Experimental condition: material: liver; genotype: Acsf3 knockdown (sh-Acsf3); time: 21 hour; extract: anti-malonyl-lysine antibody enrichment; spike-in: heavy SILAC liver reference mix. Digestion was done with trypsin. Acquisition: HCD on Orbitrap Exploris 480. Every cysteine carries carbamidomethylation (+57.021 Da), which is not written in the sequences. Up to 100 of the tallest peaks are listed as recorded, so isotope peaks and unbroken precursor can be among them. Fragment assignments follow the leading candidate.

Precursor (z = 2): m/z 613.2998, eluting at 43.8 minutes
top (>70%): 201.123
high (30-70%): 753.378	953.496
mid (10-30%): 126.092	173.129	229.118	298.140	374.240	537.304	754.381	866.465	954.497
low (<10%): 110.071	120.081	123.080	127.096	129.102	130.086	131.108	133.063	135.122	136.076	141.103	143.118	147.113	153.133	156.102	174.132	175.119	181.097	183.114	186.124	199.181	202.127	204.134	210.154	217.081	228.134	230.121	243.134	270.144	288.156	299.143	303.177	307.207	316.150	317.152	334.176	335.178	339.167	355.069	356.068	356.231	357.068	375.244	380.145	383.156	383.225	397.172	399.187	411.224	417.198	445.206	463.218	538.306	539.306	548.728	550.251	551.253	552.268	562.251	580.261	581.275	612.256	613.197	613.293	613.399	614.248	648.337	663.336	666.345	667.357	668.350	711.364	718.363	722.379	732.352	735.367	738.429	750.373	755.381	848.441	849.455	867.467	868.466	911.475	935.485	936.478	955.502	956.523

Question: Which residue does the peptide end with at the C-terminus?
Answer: That is lysine (K).

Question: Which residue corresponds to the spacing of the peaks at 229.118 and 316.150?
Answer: It works out to 87.032, which fits serine (S) (residue mass 87.032).

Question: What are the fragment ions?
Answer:
mz,ion
147.113,y(1) +K
204.134,y(2) +G
399.187,y(6)(2+)
229.118,b(2) +DI
316.150,b(3) +S
129.102,y(1)-H2O
130.086,y(1)-NH3
186.124,y(2)-H2O
298.140,b(3)-H2O
411.224,b(4)-H2O
201.123,a(2)
288.156,a(3)
380.145,int. SEY
417.198,int. SLSE
136.076,Imm-Y
202.127,a(2) 13C
230.121,b(2) 13C
299.143,b(3)-H2O 13C
317.152,b(3) 13C

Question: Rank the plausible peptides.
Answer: DISLSEYK(mal)GK
P(correct): 98%
Runners-up: n/a

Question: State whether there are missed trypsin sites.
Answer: No, none.